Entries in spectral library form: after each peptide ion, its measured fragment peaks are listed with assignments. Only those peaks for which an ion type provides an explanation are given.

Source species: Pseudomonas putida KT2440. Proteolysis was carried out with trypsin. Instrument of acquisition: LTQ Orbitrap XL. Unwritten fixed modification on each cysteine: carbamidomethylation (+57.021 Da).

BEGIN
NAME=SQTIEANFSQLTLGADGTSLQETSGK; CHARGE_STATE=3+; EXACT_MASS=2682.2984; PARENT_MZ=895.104
peak_mz | Relative | ion
216.097 | 4470 | b_2
291.165 | 929 | y_3
299.134 | 2306 | b_3-H2O
317.145 | 1990 | b_3
392.211 | 1399 | y_4
412.217 | 2237 | b_4-H2O
521.253 | 1327 | y_5
649.309 | 1358 | y_6
762.395 | 1896 | y_7
849.433 | 2519 | y_8
873.400 | 370 | b_8-H2O
891.417 | 766 | b_8
950.476 | 747 | y_9
1007.498 | 4418 | y_10
1122.522 | 4284 | y_11
1193.562 | 1967 | y_12
1232.575 | 1492 | y_13-H2O
1250.582 | 10000 | y_13
1363.663 | 1939 | y_14
1464.704 | 434 | y_15
END
Chance of being right: 99%

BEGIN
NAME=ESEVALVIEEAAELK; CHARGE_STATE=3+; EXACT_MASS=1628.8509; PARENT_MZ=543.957
peak_mz | Relative | ion
129.102 | 894 | y_1-H2O
147.112 | 1266 | y_1
185.128 | 384 | int(AL)
201.086 | 837 | int(EA)
215.138 | 1542 | int(IE-CO)
243.133 | 2522 | int(IE)
260.196 | 3370 | y_2
272.123 | 737 | int(EAA)
284.195 | 898 | int(VAL)
328.113 | 1204 | b_3-H2O
371.227 | 770 | y_3-H2O
389.240 | 727 | y_3
427.182 | 2605 | b_4-H2O
460.276 | 2218 | y_4
498.218 | 5161 | b_5-H2O
516.229 | 1699 | b_5
531.310 | 3942 | y_5
611.302 | 2847 | b_6-H2O
629.313 | 3566 | b_6
660.355 | 5950 | y_6
771.388 | 1347 | y_7-H2O
789.397 | 10000 | y_7
902.479 | 4902 | y_8
END
Chance of being right: 99%